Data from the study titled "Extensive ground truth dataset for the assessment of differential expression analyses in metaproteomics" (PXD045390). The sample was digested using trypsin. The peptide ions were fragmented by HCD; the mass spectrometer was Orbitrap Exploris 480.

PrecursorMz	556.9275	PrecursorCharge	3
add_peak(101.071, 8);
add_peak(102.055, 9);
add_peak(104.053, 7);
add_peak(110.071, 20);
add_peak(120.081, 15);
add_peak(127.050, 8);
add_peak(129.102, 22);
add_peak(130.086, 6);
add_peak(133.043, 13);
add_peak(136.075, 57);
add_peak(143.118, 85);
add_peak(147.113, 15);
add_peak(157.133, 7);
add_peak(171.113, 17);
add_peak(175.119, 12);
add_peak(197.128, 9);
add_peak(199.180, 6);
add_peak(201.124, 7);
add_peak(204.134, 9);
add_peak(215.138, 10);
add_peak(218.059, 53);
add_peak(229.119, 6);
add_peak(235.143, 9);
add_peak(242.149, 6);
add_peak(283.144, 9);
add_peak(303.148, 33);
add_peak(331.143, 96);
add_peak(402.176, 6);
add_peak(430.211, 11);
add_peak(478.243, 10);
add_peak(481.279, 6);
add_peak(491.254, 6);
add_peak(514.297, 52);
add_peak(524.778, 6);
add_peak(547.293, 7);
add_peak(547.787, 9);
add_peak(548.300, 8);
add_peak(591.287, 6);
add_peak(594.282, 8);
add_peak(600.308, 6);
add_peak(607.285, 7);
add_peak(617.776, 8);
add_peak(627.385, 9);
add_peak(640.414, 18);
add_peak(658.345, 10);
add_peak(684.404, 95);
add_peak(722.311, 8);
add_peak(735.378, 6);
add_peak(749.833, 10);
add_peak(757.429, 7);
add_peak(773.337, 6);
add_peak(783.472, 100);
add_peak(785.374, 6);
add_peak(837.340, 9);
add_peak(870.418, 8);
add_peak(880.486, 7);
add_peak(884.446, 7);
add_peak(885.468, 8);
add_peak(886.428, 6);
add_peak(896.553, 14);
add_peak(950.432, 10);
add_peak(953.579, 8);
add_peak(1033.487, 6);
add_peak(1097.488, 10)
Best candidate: GIYTHFLDDEGM[+15.9949]VR, probability 99%
Precursor mass error: -0.4 ppm; Bond coverage: 8 of 13; Residues whose order the peaks leave open: G1-I2, Y3-T4, F6-L7, G11-V13
Labelled peaks: 175.119: y1 | 478.243: y4 | 607.285: y5 | 722.311: y6 | 837.340: y7 | 1097.488: y9 | 617.776: y10++ | 749.833: y12++ | 171.113: b2 | 773.337: y7-CH4SO | 886.428: y8-CH4SO | 1033.487: y9-CH4SO | 143.118: a2 | 402.176: internal YTH | 102.055: immonium E | 104.053: immonium M | 110.071: immonium H | 120.081: immonium F | 136.075: immonium Y
Looks chimeric with: C[+57.0215]GIVGLPNVGK/2 at m/z 557.31, with 147.113: y1 | 204.134: y2 | 218.059: b2 | 331.143: b3 | 430.211: b4 | 514.297: y5 | 627.385: y6 | 684.404: y7 | 783.472: y8 | 896.553: y9 | 953.579: y10